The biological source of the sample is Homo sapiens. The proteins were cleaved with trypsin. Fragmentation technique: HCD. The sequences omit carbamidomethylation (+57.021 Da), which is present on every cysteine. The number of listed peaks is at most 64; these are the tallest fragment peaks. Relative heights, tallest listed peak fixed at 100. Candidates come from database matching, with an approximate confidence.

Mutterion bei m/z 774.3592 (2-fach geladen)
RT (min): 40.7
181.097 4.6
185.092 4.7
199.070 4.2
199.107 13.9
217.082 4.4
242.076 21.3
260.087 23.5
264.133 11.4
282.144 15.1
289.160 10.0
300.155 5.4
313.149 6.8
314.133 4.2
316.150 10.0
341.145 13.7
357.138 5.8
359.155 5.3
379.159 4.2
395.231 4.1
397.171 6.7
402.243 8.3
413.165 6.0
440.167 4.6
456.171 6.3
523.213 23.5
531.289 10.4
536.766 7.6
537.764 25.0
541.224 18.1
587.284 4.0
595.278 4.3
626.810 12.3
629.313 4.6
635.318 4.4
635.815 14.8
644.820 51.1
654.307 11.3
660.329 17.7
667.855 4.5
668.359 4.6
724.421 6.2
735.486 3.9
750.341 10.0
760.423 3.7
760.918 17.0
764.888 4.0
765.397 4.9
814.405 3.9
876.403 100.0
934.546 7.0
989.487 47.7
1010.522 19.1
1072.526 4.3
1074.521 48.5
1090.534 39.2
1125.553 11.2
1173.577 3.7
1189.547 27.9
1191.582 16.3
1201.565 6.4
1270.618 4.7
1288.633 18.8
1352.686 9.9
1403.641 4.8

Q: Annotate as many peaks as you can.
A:
876.403,y7
644.820,y11++
989.487,y8
1090.534,y9
260.087,b2
242.076,b2-H2O
1288.633,y11
541.224,b5-H2O
660.329,y5
1191.582,y10
282.144,internal-PTT-H2O
635.815,y11-H2O++
199.107,internal-PT
654.307,b6-H2O
531.289,y4
289.160,y2
402.243,y3
536.766,y9-H2O++
357.138,b3
300.155,internal-PTT
1270.618,y11-H2O
181.097,internal-PT-H2O
629.313,internal-PTTLTD
217.082,internal-TD
1072.526,y9-H2O
314.133,internal-DPT
199.070,internal-TD-H2O
587.284,y10-H2O++
1173.577,y10-H2O

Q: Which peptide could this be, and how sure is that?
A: [+43.0058]-TDPTTLTDEEINR, 99%

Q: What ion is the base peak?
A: The ion observed at m/z 876.403 is y7. It represents the last 7 residues (TDEEINR), charge 1+.